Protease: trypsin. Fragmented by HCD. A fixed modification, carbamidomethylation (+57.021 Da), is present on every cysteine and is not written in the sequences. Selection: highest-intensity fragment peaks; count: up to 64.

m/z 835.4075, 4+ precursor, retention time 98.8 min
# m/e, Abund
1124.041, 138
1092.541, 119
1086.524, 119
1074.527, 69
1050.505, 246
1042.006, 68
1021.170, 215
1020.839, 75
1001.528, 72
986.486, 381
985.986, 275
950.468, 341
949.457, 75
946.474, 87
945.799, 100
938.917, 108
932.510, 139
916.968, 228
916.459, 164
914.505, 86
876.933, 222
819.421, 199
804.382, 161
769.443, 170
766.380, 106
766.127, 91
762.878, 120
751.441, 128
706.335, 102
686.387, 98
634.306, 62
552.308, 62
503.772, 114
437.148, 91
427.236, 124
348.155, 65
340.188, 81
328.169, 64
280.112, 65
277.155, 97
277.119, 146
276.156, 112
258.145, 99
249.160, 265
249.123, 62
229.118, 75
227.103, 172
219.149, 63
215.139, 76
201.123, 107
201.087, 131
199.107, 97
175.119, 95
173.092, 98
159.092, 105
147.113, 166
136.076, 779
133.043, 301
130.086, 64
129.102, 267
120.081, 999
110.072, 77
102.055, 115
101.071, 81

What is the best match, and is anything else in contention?
- EALKLDVYCFEAFDLLTSHHMLTAQEEK - high

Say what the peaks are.
101.071 Q immonium, 102.055 a(1), 110.072 H immonium, 120.081 F immonium, 129.102 y(1)-H2O, 130.086 y(1)-NH3, 133.043 C(cam) immonium, 136.076 Y immonium, 147.113 y(1), 173.092 a(2), 201.087 b(2), 201.123 internal LD-CO, 215.139 internal LT, 229.118 internal LD, 249.123 internal FE-CO, 258.145 y(2)-H2O, 276.156 y(2), 277.119 internal FE, 348.155 internal FEA, 437.148 internal CFE, 706.335 y(12)²⁺, 751.441 b(7)-H2O, 762.878 y(13)²⁺, 769.443 b(7), 819.421 y(14)²⁺, 876.933 y(15)²⁺, 914.505 b(8)-H2O, 932.510 b(8), 950.468 y(16)²⁺, 985.986 y(17)²⁺, 986.486 y(17)²⁺ M+1, 1050.505 y(18)²⁺, 1074.527 b(9)-H2O, 1086.524 y(9), 1092.541 b(9), 1124.041 y(19)²⁺

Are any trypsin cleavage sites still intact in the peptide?
1 skipped, after K4.

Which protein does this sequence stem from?
Cell division cycle protein 16 homolog (CDC16, Q13042), residues 155 to 182.

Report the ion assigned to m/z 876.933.
m/z 876.933 is assigned as y(15)²⁺, that is, the last 15 residues (DLLTSHHMLTAQEEK), charge 2+.

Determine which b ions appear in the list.
b2, b7, b8 and b9.